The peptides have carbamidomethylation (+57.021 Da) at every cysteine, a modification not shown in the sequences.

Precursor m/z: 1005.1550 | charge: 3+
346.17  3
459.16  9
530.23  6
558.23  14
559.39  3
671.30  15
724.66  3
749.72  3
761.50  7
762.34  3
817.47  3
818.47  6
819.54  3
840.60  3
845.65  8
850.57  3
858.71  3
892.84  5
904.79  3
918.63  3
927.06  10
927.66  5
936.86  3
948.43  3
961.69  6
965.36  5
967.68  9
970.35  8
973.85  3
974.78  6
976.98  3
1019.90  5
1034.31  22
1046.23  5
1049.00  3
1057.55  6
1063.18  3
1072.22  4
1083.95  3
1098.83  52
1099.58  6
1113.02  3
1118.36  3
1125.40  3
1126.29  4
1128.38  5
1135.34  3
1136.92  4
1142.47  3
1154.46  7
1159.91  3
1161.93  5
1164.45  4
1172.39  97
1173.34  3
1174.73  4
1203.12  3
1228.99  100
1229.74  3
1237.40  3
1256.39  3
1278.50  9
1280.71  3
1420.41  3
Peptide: (+42.01)-ADDDVLFEDVYELCEVIGKGPFSVVR
How sure: very likely
Alternative assignments: nothing close
Calculated monoisotopic mass: 3012.4427 Da
Mass error: +0.2 ppm
Share of listed intensity explained: 68%
Neutral mass: 3012.443 Da
Residues whose order the peaks leave open: A1-D4, D9-V10, E12-L13, C14-G18, G20-V25
Fragment ions:
1228.99 → y21++
1172.39 → y20++
1098.83 → y19++
1034.31 → y18++
671.30 → b6+
558.23 → b5+
927.06 → y16++
967.68 → y17-H2O++ or y25+++
459.16 → b4+
1278.50 → y22++
845.65 → y15++
761.50 → y7+
818.47 → b7+
819.54 → b7+ isotope
762.34 → y7+ isotope
724.66 → y13++
1063.18 → b18++
1420.41 → b25++
559.39 → b5+ isotope

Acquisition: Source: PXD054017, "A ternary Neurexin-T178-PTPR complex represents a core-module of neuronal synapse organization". Species in the dataset: Mus musculus and Rattus norvegicus. Recorded for this sample: material: brain membrane fraction; treatment: affinity purification with anti-RTN4R; method: Orbitrap Elite, CID top10. Proteolytic enzyme: trypsin. Low-resolution MS/MS; allow 0.5 m/z on fragment masses.